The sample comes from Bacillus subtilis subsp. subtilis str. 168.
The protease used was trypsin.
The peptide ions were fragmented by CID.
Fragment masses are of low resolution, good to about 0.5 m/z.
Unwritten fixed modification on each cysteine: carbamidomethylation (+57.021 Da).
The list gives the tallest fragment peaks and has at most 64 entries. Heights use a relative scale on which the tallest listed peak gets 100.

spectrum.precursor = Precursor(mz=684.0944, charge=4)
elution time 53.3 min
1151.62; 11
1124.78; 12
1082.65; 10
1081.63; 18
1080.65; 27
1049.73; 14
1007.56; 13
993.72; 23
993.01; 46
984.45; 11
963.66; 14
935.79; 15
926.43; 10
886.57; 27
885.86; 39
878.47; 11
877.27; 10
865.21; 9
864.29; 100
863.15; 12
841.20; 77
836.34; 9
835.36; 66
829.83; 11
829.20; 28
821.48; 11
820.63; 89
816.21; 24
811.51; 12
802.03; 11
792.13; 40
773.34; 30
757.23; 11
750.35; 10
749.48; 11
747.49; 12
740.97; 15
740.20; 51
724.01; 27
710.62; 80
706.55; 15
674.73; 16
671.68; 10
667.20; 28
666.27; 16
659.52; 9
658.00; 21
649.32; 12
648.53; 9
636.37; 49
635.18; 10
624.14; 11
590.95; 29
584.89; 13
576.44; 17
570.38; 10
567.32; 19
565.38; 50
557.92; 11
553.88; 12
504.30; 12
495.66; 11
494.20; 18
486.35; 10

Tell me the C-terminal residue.
The residue is lysine (K).

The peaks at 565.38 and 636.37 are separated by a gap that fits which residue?
The gap is 70.99, which matches alanine (A), residue mass 71.04.

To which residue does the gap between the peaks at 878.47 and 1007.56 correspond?
That is a gap of 129.09, so it matches glutamate (E) (residue mass 129.04).

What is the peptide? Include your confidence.
VISWYDNESGYSNRVVDLAAYIAK [99%]

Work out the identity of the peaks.
  494.20 y4
  565.38 y5
  636.37 y6
  749.48 y7
  963.66 y9
  710.62 y13²⁺
  792.13 y14²⁺
  820.63 y15²⁺
  1124.78 y20²⁺
  841.20 y22³⁺
  486.35 b4
  649.32 b5
  878.47 b7
  1007.56 b8
  885.86 b15²⁺
  993.01 b17²⁺
  1049.73 b18²⁺
  864.29 y8 or y16²⁺

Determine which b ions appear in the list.
b4, b5, b7, b8, b15, b17 and b18.

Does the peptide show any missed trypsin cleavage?
1 missed: after R14.